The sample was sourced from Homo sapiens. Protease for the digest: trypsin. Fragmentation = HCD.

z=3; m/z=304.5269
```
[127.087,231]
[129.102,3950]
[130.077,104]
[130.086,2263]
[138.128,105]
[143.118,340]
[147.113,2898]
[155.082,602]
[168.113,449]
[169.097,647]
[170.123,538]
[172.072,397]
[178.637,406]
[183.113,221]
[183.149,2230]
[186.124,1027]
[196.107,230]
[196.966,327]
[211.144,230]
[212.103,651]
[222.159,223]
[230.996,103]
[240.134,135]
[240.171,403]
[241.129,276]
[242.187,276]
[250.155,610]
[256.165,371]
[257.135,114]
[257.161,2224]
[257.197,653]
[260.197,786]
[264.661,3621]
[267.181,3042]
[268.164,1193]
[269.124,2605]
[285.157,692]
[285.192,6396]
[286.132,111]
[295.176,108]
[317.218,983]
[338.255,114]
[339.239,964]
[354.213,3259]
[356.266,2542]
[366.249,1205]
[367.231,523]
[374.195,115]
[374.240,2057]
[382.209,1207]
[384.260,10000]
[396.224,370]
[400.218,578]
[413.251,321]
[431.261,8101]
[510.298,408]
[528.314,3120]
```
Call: KGVVPGGGLK [near certain, 99%]
Molecular formula: C41H74N12O11 | Precursor error: -1.2 ppm | Share of listed intensity explained: 80% | From protein: Eukaryotic translation initiation factor 3 subunit J (EIF3J, O75822) | Protein positions: 224-233 | Precursor neutral mass: 910.559 Da | Order taken from the database: K1-G2
Fragment annotation:
int(PG-CO)	127.09
y1-H2O	129.10
y1-NH3	130.09
y1	147.11
int(PG)	155.08
b2-H2O	168.11
b2-NH3	169.10
int(GGG)	172.07
b2	186.12
int(PGG)	212.10
y2-H2O	242.19
int(GVV)	256.17
a3	257.20
y2	260.20
y6^2+	264.66
b3-H2O	267.18
b3-NH3	268.16
int(PGGG)	269.12
int(GGGL)	285.16
b3	285.19
y3	317.22
a4	356.27
b4-H2O	366.25
b4-NH3	367.23
y4	374.24
int(PGGGL)	382.21
b4	384.26
y5	431.26
y6	528.31